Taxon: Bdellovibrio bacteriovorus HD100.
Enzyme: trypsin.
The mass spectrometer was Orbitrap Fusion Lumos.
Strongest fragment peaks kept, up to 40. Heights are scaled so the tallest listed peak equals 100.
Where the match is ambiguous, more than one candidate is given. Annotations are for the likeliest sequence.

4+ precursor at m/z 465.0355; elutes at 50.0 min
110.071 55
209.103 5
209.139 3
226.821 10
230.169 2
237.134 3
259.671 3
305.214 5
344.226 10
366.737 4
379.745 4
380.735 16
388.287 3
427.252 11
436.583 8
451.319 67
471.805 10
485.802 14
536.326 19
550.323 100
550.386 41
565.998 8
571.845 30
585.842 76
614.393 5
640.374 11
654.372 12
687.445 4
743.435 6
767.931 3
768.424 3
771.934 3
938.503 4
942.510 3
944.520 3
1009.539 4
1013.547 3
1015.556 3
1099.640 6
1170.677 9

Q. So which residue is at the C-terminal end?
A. It is lysine (K).

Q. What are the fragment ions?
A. 550.32: b7²⁺; 585.84: b8²⁺; 451.32: y1; 110.07: H immonium; 550.39: y2; 380.74: b4²⁺; 485.80: b6²⁺; 654.37: b9²⁺; 344.23: y3²⁺; 1170.68: b8; 436.58: b9³⁺; 1099.64: b7; 743.44: b4-NH3; 305.21: tag ion; 209.10: int(AH); 614.39: b3-NH3; 379.75: y4²⁺; 687.45: y3; 209.14: int(HV-CO); 259.67: b2²⁺; 237.13: int(HV)

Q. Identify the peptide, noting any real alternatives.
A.
1. (+304.21)-GRLEPIEAHVK(+304.21) 0.99